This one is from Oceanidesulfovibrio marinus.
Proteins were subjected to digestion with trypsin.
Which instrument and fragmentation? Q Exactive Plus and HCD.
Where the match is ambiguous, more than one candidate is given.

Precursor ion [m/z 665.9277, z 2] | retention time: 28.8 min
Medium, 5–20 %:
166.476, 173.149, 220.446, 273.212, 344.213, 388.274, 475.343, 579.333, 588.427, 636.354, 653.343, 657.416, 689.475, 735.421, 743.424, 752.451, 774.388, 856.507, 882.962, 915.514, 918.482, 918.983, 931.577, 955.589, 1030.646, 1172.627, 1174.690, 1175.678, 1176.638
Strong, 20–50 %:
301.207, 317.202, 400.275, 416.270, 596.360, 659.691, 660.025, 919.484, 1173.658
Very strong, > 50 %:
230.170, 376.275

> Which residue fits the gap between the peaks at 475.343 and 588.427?
gap=113.084; residue=leucine or isoleucine (L/I); residue mass=113.084

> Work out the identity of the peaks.
376.28 y1, 475.34 y2, 588.43 y3, 689.48 y4, 931.58 y7, 1030.65 y8, 301.21 b1, 400.28 b2, 743.42 b6, 856.51 b7, 273.21 a1, 657.42 parent-NH3 2+, 230.17 cleaved tag

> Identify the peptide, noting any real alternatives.
[TMT6plex]-AVGNATLVK[TMT6plex]
Chance of being right: 0.99
Not ruled out: none in contention